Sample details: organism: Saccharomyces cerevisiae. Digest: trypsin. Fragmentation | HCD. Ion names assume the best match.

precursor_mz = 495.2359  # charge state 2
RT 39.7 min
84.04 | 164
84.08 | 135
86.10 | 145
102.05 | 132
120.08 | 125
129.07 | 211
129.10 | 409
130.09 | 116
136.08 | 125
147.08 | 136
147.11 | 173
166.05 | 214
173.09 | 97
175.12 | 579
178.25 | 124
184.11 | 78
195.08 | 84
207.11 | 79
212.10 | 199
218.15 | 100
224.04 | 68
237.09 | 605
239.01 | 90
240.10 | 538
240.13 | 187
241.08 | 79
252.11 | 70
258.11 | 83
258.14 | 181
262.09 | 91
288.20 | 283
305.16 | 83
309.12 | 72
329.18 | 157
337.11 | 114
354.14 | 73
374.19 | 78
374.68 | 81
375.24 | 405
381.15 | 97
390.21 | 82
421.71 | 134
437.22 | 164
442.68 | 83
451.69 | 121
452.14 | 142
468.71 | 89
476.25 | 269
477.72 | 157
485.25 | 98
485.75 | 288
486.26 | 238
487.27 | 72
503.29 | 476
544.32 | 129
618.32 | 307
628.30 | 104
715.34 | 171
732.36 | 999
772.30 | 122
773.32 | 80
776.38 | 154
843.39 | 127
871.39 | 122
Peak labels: 84.04 imm. E-H2O; 86.10 imm. L/I; 102.05 a1; 175.12 y1; 240.10 b2-H2O; 241.08 b2-NH3; 258.11 b2; 288.20 y2; 329.18 internal QSL; 354.14 b3-H2O; 375.24 y3; 421.71 y7-H2O++; 486.26 y4-NH3; 503.29 y4; 618.32 y5; 715.34 y6-NH3; 732.36 y6; 843.39 y7-NH3
Best candidate: EQNDQSLR
Confidence: 0.99
Alternative assignments: none in contention
Calculated monoisotopic mass: 988.4574 Da | Precursor error: -0.1 ppm | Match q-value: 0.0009